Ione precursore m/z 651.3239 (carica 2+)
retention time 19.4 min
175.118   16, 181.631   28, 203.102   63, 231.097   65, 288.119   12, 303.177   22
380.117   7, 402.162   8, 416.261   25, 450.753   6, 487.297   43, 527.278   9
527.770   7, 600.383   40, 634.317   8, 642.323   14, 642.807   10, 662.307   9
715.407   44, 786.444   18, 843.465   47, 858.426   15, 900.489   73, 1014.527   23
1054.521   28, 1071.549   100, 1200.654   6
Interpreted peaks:
ion	m/z
y1	175.118
a2	203.102
b2	231.097
b3	288.119
y2	303.177
b4	402.162
y3	416.261
y9++	450.753
y4	487.297
y11-H2O++	527.278
y11-NH3++	527.770
y5	600.383
precursor-H2O++	642.323
precursor-NH3++	642.807
y6	715.407
y7	786.444
y8	843.465
y9	900.489
y10	1014.527
y11-NH3	1054.521
y11	1071.549
Peptide candidates: {"TEGNGGADLAIQR": 0.99}
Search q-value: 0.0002; From protein: Polyamine transporter 1 (TPO1, Q07824); Protein's organism: Saccharomyces cerevisiae; Precursor neutral mass: 1300.633 Da; Residues the ladder does not order: T1-E2

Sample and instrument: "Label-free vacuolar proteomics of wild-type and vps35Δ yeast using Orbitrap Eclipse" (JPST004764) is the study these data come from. Derived from Saccharomyces cerevisiae. Sample conditions: strain: BY4741; material: isolated vacuoles; genotype: vps35 deletion; time: stationary phase. Digested with trypsin. Fragmentation by HCD; spectra measured on Orbitrap Eclipse.